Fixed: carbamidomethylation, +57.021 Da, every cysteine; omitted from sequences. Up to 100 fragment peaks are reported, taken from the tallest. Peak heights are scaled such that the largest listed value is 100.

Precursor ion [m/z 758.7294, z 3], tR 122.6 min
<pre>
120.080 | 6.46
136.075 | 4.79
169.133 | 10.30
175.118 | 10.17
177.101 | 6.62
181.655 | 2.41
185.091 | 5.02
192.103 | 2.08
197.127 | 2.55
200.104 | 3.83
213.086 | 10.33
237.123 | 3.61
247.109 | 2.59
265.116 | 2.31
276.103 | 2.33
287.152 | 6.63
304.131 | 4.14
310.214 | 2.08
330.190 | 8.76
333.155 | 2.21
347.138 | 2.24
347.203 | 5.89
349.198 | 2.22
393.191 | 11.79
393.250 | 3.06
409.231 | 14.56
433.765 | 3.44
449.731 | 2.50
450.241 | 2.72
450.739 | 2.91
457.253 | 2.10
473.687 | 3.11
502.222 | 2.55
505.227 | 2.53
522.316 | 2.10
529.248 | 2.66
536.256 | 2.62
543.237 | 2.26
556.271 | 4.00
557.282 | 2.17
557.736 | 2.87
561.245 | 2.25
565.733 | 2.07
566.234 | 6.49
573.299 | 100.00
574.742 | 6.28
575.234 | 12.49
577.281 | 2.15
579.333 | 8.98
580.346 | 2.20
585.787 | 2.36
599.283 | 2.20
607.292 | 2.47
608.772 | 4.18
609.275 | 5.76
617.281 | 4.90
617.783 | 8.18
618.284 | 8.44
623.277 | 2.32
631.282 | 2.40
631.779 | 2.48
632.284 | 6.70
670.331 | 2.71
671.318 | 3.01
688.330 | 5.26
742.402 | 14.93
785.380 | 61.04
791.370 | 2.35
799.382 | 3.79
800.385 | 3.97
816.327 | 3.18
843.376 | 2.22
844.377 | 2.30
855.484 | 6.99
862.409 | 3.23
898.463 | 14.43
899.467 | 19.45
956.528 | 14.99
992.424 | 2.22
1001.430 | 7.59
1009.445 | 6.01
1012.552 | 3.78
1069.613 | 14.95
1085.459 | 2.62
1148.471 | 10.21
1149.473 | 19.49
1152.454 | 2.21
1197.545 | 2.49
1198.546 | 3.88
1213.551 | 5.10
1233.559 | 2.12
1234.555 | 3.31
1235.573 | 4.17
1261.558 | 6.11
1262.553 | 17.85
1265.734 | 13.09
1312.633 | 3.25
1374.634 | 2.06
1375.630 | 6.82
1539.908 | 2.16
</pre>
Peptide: YTGAAQAAGAM(ox)PVLTLYGIPHR
Estimated confidence: 99%
Modifications: oxidation on M11
Chemical formula: C102H160N28O29S
Matched intensity: 19%
Bonds covered: 12 of 21
Protein's organism: Mycobacterium tuberculosis
Neutral mass: 2273.166 Da
Stretches of unproven order: Y1-T2, G3-G9, P12-V13, P20-H21
Ion assignments: y(1) +R = 175.12; y(3) +PH = 409.23; y(4) +I = 522.32; y(5) +G = 579.33; y(6) +Y = 742.40; y(7) +L = 855.48; y(8) +T = 956.53; y(9) +L = 1069.61; y(11) +PV = 1265.73; b(2) +YT = 265.12; b(9) = 791.37; b(10) +A = 862.41; b(11) +M(ox) = 1009.45; b(2)-H2O = 247.11; b(3)-H2O = 304.13; b(11)-NH3 = 992.42; a(2) = 237.12; immonium Y = 136.08
Apparently also in the isolation window: GFQSIHESDM(ox)LLLPDPETAR (3+, m/z 758.04): b(3) = 333.16; y(3) = 347.20; y(5) = 573.30; b(6) = 670.33; y(6) = 688.33; y(7) = 785.38; y(8) = 898.46; b(9) = 1001.43; b(10) = 1148.47; b(11) = 1261.56; b(12) = 1374.63

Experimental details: Organism(s): Mycobacterium tuberculosis H37Rv. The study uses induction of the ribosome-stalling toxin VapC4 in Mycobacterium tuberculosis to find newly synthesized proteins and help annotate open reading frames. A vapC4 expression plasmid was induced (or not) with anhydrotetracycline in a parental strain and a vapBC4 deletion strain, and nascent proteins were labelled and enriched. Digestion: trypsin. Source instrument: Orbitrap Eclipse.